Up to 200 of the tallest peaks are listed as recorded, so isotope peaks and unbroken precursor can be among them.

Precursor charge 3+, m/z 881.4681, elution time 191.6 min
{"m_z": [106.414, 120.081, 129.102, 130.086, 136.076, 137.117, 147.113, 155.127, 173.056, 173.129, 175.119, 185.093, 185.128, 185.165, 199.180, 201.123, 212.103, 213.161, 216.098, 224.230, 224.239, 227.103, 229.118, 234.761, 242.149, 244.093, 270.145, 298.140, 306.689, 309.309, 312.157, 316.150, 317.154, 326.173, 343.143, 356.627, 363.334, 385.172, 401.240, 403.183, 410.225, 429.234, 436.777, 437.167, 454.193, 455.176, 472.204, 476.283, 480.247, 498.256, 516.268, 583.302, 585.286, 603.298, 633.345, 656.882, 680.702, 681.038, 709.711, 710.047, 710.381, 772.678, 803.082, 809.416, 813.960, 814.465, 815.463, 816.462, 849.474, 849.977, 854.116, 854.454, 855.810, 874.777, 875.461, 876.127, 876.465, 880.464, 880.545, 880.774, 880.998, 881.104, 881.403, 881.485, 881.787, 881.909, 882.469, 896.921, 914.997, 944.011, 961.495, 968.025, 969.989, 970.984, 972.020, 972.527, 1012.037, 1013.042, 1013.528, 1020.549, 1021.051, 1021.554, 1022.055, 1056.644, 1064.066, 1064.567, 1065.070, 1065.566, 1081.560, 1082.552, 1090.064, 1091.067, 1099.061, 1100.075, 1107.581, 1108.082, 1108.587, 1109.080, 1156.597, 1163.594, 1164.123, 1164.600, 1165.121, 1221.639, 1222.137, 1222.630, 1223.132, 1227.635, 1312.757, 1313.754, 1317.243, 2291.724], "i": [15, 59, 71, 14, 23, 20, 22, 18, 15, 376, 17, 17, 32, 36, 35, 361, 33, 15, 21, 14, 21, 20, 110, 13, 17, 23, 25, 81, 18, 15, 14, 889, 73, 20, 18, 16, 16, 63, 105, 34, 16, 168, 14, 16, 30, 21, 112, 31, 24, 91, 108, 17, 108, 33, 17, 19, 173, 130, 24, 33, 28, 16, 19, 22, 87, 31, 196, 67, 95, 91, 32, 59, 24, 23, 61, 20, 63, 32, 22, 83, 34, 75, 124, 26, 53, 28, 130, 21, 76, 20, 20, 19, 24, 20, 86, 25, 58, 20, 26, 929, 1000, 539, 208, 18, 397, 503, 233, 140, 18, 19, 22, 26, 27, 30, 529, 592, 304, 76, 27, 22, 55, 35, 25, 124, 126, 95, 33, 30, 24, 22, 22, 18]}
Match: SLDLSSPNMANTVNAALKPLETLSR [almost certain]
Mods: none
Chemical formula: C112H192N32O39S
Cleavages seen: 14 of 24
From protein: E3 ubiquitin-protein ligase HUWE1 (HUWE1, Q7Z6Z7)
Precursor neutral mass: 2641.382 Da
Ion assignments:
mz,ion
173.129,a2
175.119,y1
185.093,int SP
185.128,int AL
201.123,b2
212.103,int PN
216.098,int NT
229.118,int LD
298.140,b3-18
316.150,b3
317.154,b3 isotope
343.143,int PNM
401.240,a4
403.183,int DLSS
429.234,b4
476.283,y4
498.256,b5-18
516.268,b5
585.286,b6-18
603.298,b6
656.882,y12^2+
813.960,y15^2+
814.465,y15^2+ isotope
815.463,y7
816.462,y7 isotope
849.474,y16^2+
849.977,y16^2+ isotope
875.461,p-18^3+
914.997,y17^2+
972.020,y18^2+
972.527,y18^2+ isotope
1012.037,y19-17^2+
1020.549,y19^2+
1021.051,y19^2+ isotope
1021.554,y19^2+ 2nd isotope
1022.055,y19^2+ 3rd isotope
1056.644,y9
1064.066,y20^2+
1064.567,y20^2+ isotope
1065.070,y20^2+ 2nd isotope
1065.566,y20^2+ 3rd isotope
1099.061,y21-17^2+
1107.581,y21^2+
1108.082,y21^2+ isotope
1108.587,y21^2+ 2nd isotope
1109.080,y21^2+ 3rd isotope
1164.123,y22^2+
1221.639,y23^2+
1222.137,y23^2+ isotope
1222.630,y23^2+ 2nd isotope
1223.132,y23^2+ 3rd isotope
1312.757,y12
1313.754,y12 isotope

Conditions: The material is from Homo sapiens. Conditions of this sample: material: cells; strain: 143B.TK- and its rho0 derivative (mixed); method: SILAC labelling, Q Exactive; silac mix: rho0 cells versus parental 143B.TK- cells. The spectra were recorded with HCD fragmentation.